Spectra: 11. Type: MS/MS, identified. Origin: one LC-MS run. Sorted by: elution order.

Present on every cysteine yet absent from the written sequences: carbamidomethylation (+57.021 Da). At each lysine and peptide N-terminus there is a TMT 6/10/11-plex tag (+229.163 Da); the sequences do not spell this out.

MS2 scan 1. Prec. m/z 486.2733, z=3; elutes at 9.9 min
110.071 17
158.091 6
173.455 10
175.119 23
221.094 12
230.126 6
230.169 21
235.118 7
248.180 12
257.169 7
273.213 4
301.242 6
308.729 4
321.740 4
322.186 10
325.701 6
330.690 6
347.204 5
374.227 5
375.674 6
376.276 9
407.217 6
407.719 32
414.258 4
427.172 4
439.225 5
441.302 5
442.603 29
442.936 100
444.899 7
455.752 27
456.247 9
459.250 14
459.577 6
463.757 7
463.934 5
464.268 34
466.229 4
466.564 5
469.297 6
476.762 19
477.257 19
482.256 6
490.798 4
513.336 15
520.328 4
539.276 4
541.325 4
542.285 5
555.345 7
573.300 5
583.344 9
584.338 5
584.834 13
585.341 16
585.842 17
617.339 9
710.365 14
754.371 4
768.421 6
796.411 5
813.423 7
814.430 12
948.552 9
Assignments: 376.276: y_1 +K, 513.336: y_2 +H, 257.169: y_2++, 325.701: y_3++ +H, 374.227: y_4++ +P, 710.365: b_4, 110.071: immonium H, 230.169: intact tag
Candidate peptides:
#1 HLDDPHHK - 0.90

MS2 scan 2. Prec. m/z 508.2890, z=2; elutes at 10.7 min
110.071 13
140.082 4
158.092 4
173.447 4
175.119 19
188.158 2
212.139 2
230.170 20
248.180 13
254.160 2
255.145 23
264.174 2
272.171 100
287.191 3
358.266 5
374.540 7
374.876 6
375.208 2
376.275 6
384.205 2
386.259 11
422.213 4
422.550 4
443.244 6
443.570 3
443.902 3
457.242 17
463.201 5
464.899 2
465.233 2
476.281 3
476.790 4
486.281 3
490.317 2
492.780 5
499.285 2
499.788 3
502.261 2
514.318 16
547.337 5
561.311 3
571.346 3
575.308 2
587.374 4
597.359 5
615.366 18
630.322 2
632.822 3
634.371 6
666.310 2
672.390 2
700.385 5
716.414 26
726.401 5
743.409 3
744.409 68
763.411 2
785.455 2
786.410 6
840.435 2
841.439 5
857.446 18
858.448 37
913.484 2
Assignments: 175.119: y_1 +R, 272.171: y_2 +P, 502.261: y_4 +TE, 630.322: y_5 +Q, 287.191: b_1 +G, 386.259: b_2 +V, 514.318: b_3 +Q, 615.366: b_4 +T, 744.409: b_5 +E, 158.092: y_1-NH3, 254.160: y_2-H2O, 255.145: y_2-NH3, 597.359: b_4-H2O, 726.401: b_5-H2O, 358.266: a_2, 587.374: a_4, 716.414: a_5, 499.285: p-H2O++, 230.170: intact tag
Candidate peptides:
#1 GVQTEPR - 0.99

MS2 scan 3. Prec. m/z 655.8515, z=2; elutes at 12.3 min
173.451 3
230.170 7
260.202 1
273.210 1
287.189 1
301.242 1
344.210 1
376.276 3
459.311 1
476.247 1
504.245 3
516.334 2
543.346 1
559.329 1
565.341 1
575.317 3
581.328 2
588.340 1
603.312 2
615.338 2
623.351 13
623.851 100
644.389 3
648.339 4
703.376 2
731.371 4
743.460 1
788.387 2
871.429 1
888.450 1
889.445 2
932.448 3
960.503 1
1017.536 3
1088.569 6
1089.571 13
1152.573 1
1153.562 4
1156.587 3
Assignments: 376.276: y_1 +K, 287.189: b_1 +G, 344.210: b_2 +G, 504.245: b_3 +C, 603.312: b_4 +V, 731.371: b_5 +Q, 788.387: b_6 +G, 459.311: y_2-CH4SO, 516.334: y_3-CH4SO, 644.389: y_4-CH4SO, 743.460: y_5-CH4SO, 871.429: b_7-CH4SO, 476.247: a_3, 575.317: a_4, 703.376: a_5, 623.851: p-CH4SO++, 230.170: intact tag
Candidate peptides:
#1 GGCVQGM(+15.99)K - 0.90

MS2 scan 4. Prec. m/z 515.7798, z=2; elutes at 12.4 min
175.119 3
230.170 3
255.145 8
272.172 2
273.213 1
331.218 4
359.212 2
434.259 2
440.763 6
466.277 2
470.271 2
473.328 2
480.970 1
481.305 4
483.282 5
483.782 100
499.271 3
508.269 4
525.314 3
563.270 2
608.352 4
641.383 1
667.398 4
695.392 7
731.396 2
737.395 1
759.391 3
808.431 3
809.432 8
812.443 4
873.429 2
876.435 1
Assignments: 175.119: y_1 +R, 272.172: y_2 +P, 525.314: y_5 +GPV, 359.212: b_1 +E, 563.270: b_3 +M(+15.99)G, 759.391: b_5 +PV, 255.145: y_2-NH3, 608.352: y_6-CH4SO, 499.271: b_3-CH4SO, 695.392: b_5-CH4SO, 331.218: a_1, 731.396: a_5, 483.782: p-CH4SO++, 230.170: intact tag
Candidate peptides:
#1 EM(+15.99)GPVPR - 0.90

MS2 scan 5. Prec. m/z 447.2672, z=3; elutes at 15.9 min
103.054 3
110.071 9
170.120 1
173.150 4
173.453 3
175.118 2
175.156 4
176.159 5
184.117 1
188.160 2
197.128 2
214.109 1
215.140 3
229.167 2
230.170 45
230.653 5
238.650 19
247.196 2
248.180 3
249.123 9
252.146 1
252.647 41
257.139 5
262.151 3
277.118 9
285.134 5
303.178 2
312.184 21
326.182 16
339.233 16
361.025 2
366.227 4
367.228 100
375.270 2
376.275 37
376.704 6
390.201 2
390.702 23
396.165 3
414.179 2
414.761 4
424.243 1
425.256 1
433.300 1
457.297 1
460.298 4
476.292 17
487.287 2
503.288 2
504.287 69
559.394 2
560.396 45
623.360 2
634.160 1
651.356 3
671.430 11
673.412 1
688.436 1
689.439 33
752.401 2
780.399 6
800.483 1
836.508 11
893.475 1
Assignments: 376.275: y_1 +K, 560.396: y_3 +LA, 689.439: y_4 +E, 836.508: y_5 +F, 487.287: y_6++ +H, 367.228: b_1 +H, 184.117: b_1++, 504.287: b_2 +H, 252.647: b_2++, 651.356: b_3 +F, 326.182: b_3++, 780.399: b_4 +E, 390.702: b_4++, 893.475: b_5 +L, 671.430: y_4-H2O, 339.233: a_1, 476.292: a_2, 623.360: a_3, 752.401: a_4, 249.123: FE-CO internal, 257.139: HF-CO internal, 277.118: FE internal, 285.134: HF internal, 390.201: FEL internal, 396.165: HFE-H2O internal, 414.179: HFE internal, 110.071: immonium H, 230.170: intact tag
Candidate peptides:
#1 HHFELAK - 0.99

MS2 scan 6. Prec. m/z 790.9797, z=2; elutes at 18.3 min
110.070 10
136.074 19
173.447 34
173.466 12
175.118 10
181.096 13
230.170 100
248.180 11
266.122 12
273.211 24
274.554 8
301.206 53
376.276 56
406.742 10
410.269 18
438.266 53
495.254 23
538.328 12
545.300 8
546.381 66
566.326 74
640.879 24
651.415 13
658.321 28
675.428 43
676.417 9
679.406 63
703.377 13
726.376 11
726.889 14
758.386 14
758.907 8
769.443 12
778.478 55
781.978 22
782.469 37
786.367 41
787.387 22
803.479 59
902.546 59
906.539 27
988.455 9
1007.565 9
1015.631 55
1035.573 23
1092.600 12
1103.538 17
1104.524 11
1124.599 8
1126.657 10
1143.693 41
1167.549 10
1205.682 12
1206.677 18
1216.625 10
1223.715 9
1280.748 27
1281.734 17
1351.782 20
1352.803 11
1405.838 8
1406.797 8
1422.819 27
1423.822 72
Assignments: 376.276: y_1 +K, 546.381: y_3 +GL, 675.428: y_4 +E, 803.479: y_5 +Q, 902.546: y_6 +V, 1015.631: y_7 +L, 1143.693: y_8 +Q, 1280.748: y_9 +H, 640.879: y_9++, 301.206: b_1 +A, 438.266: b_2 +H, 566.326: b_3 +Q, 679.406: b_4 +L, 778.478: b_5 +V, 906.539: b_6 +Q, 1035.573: b_7 +E, 1092.600: b_8 +G, 1205.682: b_9 +L, 1126.657: y_8-NH3, 273.211: a_1, 410.269: a_2, 538.328: a_3, 651.415: a_4, 781.978: p-H2O++, 782.469: p-NH3++, 266.122: HQ internal, 110.070: immonium H, 230.170: intact tag, 1206.677: b_9 isotope
Candidate peptides:
#1 AHQLVQEGLK - 0.99

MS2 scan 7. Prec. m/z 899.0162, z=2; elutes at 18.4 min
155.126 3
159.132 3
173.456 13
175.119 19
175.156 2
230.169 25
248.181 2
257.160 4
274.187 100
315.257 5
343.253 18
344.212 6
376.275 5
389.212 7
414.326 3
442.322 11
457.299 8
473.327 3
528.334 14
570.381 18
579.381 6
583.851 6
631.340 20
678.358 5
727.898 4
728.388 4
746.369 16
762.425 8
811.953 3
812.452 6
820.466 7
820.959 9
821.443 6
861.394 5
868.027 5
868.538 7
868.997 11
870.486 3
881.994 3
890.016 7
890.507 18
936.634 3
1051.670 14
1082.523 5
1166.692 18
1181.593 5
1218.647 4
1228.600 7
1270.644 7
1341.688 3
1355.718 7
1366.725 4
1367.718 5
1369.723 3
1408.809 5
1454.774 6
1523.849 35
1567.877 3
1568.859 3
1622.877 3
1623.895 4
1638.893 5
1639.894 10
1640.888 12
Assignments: 175.119: y_1 +R, 274.187: y_2 +V, 389.212: y_3 +D, 631.340: y_5 +IE, 746.369: y_6 +D, 861.394: y_7 +D, 1218.647: y_8 +K, 1355.718: y_9 +H, 678.358: y_9++, 1454.774: y_10 +V, 727.898: y_10++, 343.253: b_1 +L, 442.322: b_2 +V, 579.381: b_3 +H, 936.634: b_4 +K, 1051.670: b_5 +D, 1166.692: b_6 +D, 583.851: b_6++, 1408.809: b_8 +IE, 1523.849: b_9 +D, 762.425: b_9++, 811.953: b_10++ +V, 257.160: y_2-NH3, 315.257: a_1, 414.326: a_2, 890.016: p-H2O++, 890.507: p-NH3++, 230.169: intact tag, 812.452: b_10++ isotope
Candidate peptides:
#1 LVHKDDIEDVR - 0.99
Probable co-eluting peptide: NLAPSSEGGGEPPK (2+), giving 376.275: y_1, 457.299: b_2, 473.327: y_2, 528.334: b_3, 570.381: y_3, 870.486: y_7, 1228.600: b_11, 1270.644: y_11, 1341.688: y_12

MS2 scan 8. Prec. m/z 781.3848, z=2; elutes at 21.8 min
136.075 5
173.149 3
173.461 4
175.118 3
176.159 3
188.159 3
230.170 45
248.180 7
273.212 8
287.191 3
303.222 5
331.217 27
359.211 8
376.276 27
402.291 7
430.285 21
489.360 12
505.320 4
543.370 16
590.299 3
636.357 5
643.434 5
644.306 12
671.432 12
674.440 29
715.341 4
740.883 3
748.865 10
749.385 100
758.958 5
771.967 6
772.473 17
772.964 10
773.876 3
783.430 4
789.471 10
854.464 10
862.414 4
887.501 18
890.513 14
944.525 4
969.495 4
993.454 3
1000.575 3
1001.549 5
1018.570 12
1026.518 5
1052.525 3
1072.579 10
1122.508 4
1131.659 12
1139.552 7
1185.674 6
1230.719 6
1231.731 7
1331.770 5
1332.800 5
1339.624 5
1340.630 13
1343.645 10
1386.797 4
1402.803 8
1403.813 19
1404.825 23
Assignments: 376.276: y_1 +K, 505.320: y_2 +E, 636.357: y_3 +M, 783.430: y_4 +F, 854.464: y_5 +A, 969.495: y_6 +D, 359.211: b_1 +E, 1052.525: y_7-CH4SO, 644.306: b_4-CH4SO, 715.341: b_5-CH4SO, 862.414: b_6-CH4SO, 993.454: b_7-CH4SO, 331.217: a_1, 749.385: p-CH4SO++, 230.170: intact tag
Candidate peptides:
#1 ESM(+15.99)DAFMEK - 0.90
Probable co-eluting peptide: TVLQTDGQLK (2+), giving 430.285: b_2, 489.360: y_2, 543.370: b_3, 671.432: b_4, 674.440: y_4, 772.473: b_5, 789.471: y_5, 887.501: b_6, 890.513: y_6, 944.525: b_7, 1018.570: y_7, 1072.579: b_8, 1131.659: y_8, 1185.674: b_9, 1230.719: y_9

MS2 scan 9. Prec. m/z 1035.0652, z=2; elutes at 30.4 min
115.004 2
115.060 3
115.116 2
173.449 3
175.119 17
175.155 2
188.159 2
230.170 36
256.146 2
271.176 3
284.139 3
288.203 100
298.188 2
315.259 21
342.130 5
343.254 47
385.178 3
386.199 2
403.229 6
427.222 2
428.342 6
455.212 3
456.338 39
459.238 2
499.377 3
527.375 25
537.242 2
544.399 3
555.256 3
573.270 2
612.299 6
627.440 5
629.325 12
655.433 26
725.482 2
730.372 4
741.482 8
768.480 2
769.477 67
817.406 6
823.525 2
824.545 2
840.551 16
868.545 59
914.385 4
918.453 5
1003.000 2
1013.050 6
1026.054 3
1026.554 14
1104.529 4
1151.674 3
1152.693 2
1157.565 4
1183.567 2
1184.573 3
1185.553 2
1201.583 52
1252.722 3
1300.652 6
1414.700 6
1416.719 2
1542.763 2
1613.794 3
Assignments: 175.119: y_1 +R, 288.203: y_2 +I, 403.229: y_3 +D, 629.325: y_5 +PE, 730.372: y_6 +T, 817.406: y_7 +S, 918.453: y_8 +T, 1104.529: y_9 +W, 1201.583: y_10 +P, 1300.652: y_11 +V, 1414.700: y_12 +N, 1542.763: y_13 +Q, 1613.794: y_14 +A, 343.254: b_1 +L, 456.338: b_2 +I, 527.375: b_3 +A, 655.433: b_4 +Q, 769.477: b_5 +N, 868.545: b_6 +V, 1151.674: b_8 +PW, 1252.722: b_9 +T, 271.176: y_2-NH3, 386.199: y_3-NH3, 612.299: y_5-NH3, 1183.567: y_10-H2O, 315.259: a_1, 428.342: a_2, 499.377: a_3, 627.440: a_4, 741.482: a_5, 840.551: a_6, 1026.054: p-H2O++, 1026.554: p-NH3++, 256.146: PW-CO internal, 284.139: PW internal, 342.130: PED internal, 455.212: PEDI internal, 573.270: PWTST internal, 230.170: intact tag, 1184.573: y_10-H2O isotope
Candidate peptides:
#1 LIAQNVPWTSTPEDIR - 0.99

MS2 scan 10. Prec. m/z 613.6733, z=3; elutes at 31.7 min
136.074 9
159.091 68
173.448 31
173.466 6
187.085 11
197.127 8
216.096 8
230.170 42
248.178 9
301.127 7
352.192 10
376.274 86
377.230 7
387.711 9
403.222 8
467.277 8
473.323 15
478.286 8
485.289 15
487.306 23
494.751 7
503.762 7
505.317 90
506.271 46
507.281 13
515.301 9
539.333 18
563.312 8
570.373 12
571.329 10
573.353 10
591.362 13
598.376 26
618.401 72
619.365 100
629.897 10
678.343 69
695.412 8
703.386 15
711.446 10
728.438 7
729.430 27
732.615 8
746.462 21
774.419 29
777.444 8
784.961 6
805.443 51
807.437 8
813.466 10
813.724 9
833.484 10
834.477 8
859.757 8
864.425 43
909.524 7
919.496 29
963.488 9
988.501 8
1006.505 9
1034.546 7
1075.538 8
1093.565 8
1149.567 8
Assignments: 376.274: y_1 +K, 505.317: y_2 +E, 618.401: y_3 +L, 746.462: y_4 +Q, 833.484: y_5 +S, 619.365: b_3 +FEI, 805.443: b_4 +W, 919.496: b_5 +N, 1006.505: b_6 +S, 1093.565: b_7 +S, 487.306: y_2-H2O, 728.438: y_4-H2O, 729.430: y_4-NH3, 988.501: b_6-H2O, 1075.538: b_7-H2O, 478.286: a_2, 591.362: a_3, 777.444: a_4, 216.096: SQ internal, 301.127: WN internal, 159.091: immonium W, 230.170: intact tag
Candidate peptides:
#1 FEIWNSSQLEK - 0.99

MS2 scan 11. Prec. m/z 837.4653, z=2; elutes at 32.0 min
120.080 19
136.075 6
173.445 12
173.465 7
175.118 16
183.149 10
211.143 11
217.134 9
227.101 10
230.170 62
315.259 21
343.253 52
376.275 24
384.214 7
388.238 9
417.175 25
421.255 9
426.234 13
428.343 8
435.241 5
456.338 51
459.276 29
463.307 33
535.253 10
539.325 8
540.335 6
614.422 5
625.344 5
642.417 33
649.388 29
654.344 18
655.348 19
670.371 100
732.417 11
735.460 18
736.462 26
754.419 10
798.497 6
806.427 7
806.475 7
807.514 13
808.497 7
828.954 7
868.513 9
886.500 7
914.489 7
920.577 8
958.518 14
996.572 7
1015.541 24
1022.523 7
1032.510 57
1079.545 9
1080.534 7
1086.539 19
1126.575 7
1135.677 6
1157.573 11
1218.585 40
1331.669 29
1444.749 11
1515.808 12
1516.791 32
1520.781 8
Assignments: 175.118: y_1 +R, 421.255: y_3 +FV, 1032.510: y_8, 1218.585: y_9 +W, 1331.669: y_10 +I, 343.253: b_1 +L, 456.338: b_2 +I, 642.417: b_3 +W, 868.513: b_5 +PE, 996.572: b_6 +Q, 315.259: a_1, 428.343: a_2, 614.422: a_3, 828.954: p-NH3++, 120.080: immonium F, 230.170: intact tag
Candidate peptides:
#1 LIWPEQQEFVR - 0.99

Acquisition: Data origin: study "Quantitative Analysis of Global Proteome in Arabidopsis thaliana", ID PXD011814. Source species: Arabidopsis thaliana. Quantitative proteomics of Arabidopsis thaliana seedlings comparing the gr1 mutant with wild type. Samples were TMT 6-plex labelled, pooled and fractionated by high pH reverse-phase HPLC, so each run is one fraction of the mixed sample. Experimental condition: material: seedling. Protease for the digest: trypsin. The mass spectrometer used was Q Exactive, with HCD as the fragmentation method.